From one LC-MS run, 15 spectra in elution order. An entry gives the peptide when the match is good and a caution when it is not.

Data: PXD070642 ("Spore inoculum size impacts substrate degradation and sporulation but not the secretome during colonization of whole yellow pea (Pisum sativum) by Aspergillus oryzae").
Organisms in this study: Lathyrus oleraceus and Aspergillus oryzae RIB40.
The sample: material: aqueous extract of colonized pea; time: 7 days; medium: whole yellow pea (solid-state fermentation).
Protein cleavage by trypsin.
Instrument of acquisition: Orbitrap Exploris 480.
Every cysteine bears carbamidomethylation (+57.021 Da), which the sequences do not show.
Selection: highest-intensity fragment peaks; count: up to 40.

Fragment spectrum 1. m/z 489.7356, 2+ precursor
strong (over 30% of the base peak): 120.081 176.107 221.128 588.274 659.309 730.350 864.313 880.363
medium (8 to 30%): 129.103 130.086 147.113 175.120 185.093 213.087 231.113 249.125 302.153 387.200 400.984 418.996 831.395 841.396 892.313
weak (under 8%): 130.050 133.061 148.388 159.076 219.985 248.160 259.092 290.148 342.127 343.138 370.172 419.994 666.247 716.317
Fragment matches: {"y1": 175.120, "y2": 290.148, "y3": 387.200, "y5": 588.274, "y6": 659.309, "y7": 730.350, "y8": 831.395, "b2": 249.125, "y3-NH3": 370.172, "b2-H2O": 231.113, "b3-H2O": 302.153, "a2": 221.128, "internal-AS": 159.076, "internal-PD-CO": 185.093, "internal-PD": 213.087, "F immonium": 120.081}
Interpretation: FTAASNPDR, confident

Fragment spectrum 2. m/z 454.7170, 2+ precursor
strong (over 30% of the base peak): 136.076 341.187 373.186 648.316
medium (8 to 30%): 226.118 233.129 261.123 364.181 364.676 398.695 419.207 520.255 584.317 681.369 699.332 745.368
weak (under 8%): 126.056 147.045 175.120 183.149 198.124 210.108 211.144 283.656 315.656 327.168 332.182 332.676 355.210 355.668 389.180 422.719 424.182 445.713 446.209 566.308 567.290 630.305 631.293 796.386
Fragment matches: {"y1": 175.120, "y3": 419.207, "y4": 520.255, "y5": 648.316, "y6": 745.368, "y6(2+)": 373.186, "b2": 261.123, "b3": 389.180, "y3-CH4SO": 355.210, "y5-CH4SO": 584.317, "y5-H2O": 630.305, "y5-NH3": 631.293, "y5-H2O(2+)": 315.656, "y6-CH4SO": 681.369, "y6-CH4SO(2+)": 341.187, "y6-H2O(2+)": 364.181, "y6-NH3(2+)": 364.676, "a2": 233.129, "precursor-CH4SO(2+)": 422.719, "precursor-H2O(2+)": 445.713, "precursor-NH3(2+)": 446.209, "internal-PQ-CO": 198.124, "internal-PQ": 226.118, "internal-PQT": 327.168, "Y immonium": 136.076}
Interpretation: YPQTPM[Oxidation]R, confident

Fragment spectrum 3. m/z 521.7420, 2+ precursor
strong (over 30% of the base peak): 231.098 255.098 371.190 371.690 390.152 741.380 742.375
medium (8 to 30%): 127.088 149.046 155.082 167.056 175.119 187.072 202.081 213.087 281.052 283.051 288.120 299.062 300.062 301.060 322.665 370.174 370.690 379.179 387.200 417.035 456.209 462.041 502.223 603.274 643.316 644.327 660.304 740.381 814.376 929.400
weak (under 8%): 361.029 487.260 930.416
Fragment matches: {"y1": 175.119, "y3": 387.200, "y4": 502.223, "y5": 603.274, "y6": 660.304, "y7(2+)": 379.179, "y8": 814.376, "y9": 929.400, "y3-NH3": 370.174}
Interpretation: LDGPGTDPDR, fairly confident

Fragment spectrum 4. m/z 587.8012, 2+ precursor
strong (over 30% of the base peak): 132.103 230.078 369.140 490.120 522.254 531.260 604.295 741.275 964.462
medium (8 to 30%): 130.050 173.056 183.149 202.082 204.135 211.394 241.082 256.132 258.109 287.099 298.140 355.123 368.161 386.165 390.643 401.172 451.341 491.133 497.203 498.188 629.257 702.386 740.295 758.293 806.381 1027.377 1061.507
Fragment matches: {"y2": 204.135, "y6": 604.295, "y8": 806.381, "y10": 964.462, "y11": 1061.507, "y11(2+)": 531.260, "y11-H2O(2+)": 522.254, "a2": 183.149}
Interpretation: IPGTTTPSTDGK, fairly confident

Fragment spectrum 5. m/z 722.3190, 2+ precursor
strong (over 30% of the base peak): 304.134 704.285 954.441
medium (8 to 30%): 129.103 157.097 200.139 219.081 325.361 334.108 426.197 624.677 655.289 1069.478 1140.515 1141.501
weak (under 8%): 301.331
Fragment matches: {"y5": 655.289, "y8": 954.441, "y9": 1069.478, "y10": 1140.515, "b2": 157.097, "b3": 304.134, "b5-CH4SO": 426.197, "a2": 129.103, "internal-M[Oxidation]A": 219.081, "internal-M[Oxidation]AD": 334.108}
Interpretation: GVM[Oxidation]ADPTTSEYEK, fairly confident

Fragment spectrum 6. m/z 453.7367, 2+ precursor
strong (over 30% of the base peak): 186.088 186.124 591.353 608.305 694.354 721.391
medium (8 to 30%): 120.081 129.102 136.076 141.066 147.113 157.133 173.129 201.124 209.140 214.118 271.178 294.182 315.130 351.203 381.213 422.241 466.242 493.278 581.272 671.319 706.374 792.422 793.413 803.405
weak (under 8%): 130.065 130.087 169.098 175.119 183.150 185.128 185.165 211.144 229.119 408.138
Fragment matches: {"y1": 147.113, "y2": 294.182, "y3": 351.203, "y4": 422.241, "y5": 493.278, "y6": 608.305, "y7": 721.391, "y8": 792.422, "b3": 186.088, "y1-H2O": 129.102, "y1-NH3": 130.087, "internal-DAAG": 315.130, "F immonium": 120.081}
Interpretation: GGAIDAAGFK, confident

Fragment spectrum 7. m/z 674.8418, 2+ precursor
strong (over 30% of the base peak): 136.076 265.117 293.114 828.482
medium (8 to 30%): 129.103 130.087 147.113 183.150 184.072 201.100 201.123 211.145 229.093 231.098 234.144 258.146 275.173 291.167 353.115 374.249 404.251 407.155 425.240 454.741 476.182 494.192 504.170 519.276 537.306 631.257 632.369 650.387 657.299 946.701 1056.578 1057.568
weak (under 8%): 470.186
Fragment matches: {"y1": 147.113, "y2": 234.144, "y3": 291.167, "y4": 404.251, "y5": 519.276, "y6": 632.369, "y8": 828.482, "y10": 1056.578, "b2": 293.114, "b3": 407.155, "y1-H2O": 129.103, "y1-NH3": 130.087, "b4-NH3": 504.170, "a2": 265.117, "internal-NN-CO": 201.100, "internal-NN": 229.093, "internal-IGS": 258.146, "internal-PVID": 425.240, "Y immonium": 136.076}
Interpretation: YENNPVIDIGSK, confident

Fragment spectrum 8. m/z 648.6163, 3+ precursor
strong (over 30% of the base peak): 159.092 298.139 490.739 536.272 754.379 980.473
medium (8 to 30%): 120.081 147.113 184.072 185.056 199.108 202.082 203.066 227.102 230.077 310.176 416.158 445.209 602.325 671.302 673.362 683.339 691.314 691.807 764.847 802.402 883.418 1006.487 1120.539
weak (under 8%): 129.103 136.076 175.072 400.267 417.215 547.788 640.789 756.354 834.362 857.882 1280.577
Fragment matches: {"y1": 147.113, "y3": 400.267, "y5": 602.325, "y6": 673.362, "y7": 802.402, "y9": 1006.487, "y10": 1120.539, "y11": 1280.577, "y11(2+)": 640.789, "y12(2+)": 691.314, "y13(2+)": 764.847, "y14(2+)": 857.882, "b2": 230.077, "b3": 416.158, "y1-H2O": 129.103, "a2": 202.082, "F immonium": 120.081, "W immonium": 159.092}
Interpretation: NDWFTCNGFEASDRPK, confident
Further peaks fit a co-eluting peptide: DSLPEAFPEYK (2+, m/z 648.31): b2 203.066, y2 310.176, y4 536.272, y5 683.339, y6 754.379, y7 883.418, y8 980.473

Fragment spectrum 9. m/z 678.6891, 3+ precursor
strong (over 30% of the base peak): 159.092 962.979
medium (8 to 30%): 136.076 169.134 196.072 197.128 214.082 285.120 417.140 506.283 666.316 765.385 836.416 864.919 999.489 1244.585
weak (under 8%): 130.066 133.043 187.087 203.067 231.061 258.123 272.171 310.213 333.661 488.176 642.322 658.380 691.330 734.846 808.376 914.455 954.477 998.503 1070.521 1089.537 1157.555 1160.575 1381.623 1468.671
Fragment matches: {"y6": 658.380, "Y immonium": 136.076}
Interpretation: VQTVHYFITDTAPDVISK, tentative
Further peaks fit a co-eluting peptide: DDWAGSSAPVIFSHSSAYAVCPHPR (4+, m/z 679.31): b2 231.061, y2 272.171, b3 417.140, b4 488.176, y4 506.283, y5 666.316, y6 765.385, y7 836.416, y8 999.489, y9 1070.521, y10 1157.555, y11 1244.585, y13 1468.671

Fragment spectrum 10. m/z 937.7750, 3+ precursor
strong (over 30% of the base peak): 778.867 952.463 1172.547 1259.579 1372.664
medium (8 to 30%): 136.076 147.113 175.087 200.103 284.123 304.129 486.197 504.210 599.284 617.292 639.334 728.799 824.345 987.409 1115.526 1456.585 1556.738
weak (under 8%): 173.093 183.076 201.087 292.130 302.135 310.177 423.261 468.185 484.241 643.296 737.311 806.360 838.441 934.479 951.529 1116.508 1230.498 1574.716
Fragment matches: {"y1": 147.113, "y7": 737.311, "y8": 824.345, "y9": 987.409, "y11": 1230.498, "y13": 1456.585, "y13(2+)": 728.799, "b2": 200.103, "b9": 838.441, "b10": 951.529, "b2-NH3": 183.076, "Y immonium": 136.076}
Interpretation: AQITNGGPVILYQPENEYSGGCCGVK, fairly confident

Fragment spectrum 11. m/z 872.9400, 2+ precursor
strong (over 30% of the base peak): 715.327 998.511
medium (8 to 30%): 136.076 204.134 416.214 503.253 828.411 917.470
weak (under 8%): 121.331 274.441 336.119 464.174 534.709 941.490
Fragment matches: {"y2": 204.134, "y4": 416.214, "y5": 503.253, "y7": 715.327, "y8": 828.411, "y9": 941.490, "y10": 998.511, "b9": 917.470, "internal-YGD": 336.119, "Y immonium": 136.076}
Interpretation: AVYGDQLGLIPDSPDGK, fairly confident

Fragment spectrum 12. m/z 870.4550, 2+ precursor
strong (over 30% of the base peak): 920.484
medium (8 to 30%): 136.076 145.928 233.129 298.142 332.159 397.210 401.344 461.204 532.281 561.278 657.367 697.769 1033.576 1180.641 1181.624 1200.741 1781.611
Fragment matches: {"y9": 920.484, "y10": 1033.576, "y11": 1180.641, "b3": 332.159, "b4": 461.204, "a2": 233.129, "internal-PAE": 298.142, "internal-PAEV": 397.210, "internal-PAEVFL": 657.367, "Y immonium": 136.076}
Interpretation: YPAEVFLPGGTYQLGK, fairly confident

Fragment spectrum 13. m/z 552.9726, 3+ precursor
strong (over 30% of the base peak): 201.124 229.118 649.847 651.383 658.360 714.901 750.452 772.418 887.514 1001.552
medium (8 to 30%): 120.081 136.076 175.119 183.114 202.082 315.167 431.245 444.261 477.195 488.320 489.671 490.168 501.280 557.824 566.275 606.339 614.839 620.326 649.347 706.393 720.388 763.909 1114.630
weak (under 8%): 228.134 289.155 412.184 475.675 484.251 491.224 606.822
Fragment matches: {"y1": 175.119, "y4": 488.320, "y5": 651.383, "y6": 750.452, "y7": 887.514, "y7(2+)": 444.261, "y8": 1001.552, "y8(2+)": 501.280, "y9": 1114.630, "y9(2+)": 557.824, "y10(2+)": 614.839, "y11(2+)": 658.360, "y12(2+)": 714.901, "y13(2+)": 772.418, "b2": 229.118, "y10-NH3(2+)": 606.339, "y11-H2O(2+)": 649.347, "y11-NH3(2+)": 649.847, "y12-NH3(2+)": 706.393, "y13-NH3(2+)": 763.909, "a2": 201.124, "internal-SN": 202.082, "internal-NL": 228.134, "internal-ISN": 315.167, "Y immonium": 136.076}
Interpretation: LDISNLNHVYSLLR, confident

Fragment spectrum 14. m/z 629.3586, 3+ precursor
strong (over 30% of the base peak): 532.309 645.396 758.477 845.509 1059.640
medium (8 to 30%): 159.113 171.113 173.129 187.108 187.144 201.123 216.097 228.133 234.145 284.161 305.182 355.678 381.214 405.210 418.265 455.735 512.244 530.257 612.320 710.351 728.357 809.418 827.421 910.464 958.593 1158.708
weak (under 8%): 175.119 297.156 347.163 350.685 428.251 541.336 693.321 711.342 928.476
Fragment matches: {"y2": 234.145, "y3": 305.182, "y4": 418.265, "y5": 532.309, "y6": 645.396, "y7": 758.477, "y8": 845.509, "y9": 958.593, "y10": 1059.640, "y11": 1158.708, "b2": 187.108, "b5": 530.257, "b7": 728.357, "b8": 827.421, "b9": 928.476, "y4-NH3(2+)": 201.123, "b3-H2O": 297.156, "b5-H2O": 512.244, "b7-H2O": 710.351, "b8-H2O": 809.418, "b9-H2O": 910.464, "a2": 159.113, "internal-SQ": 216.097, "internal-LN": 228.133, "internal-SLLN": 428.251}
Interpretation: VSQTNPTVTLSLLNIASK, confident

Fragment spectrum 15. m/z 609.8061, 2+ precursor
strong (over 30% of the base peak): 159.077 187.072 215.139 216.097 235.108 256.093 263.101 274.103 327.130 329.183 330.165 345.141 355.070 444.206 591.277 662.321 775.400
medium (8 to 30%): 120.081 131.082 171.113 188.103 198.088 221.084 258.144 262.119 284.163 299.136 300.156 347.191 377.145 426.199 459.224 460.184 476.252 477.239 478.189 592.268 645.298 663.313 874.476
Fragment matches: {"y5": 662.321, "y6": 775.400, "y7": 874.476, "b2": 159.077, "b3": 216.097, "b4": 345.141, "b5": 444.206, "y5-NH3": 645.298, "b3-H2O": 198.088, "b4-H2O": 327.130, "b5-H2O": 426.199, "a2": 131.082, "a3": 188.103, "internal-ISE": 330.165}
Interpretation: GTGEVISERDR, confident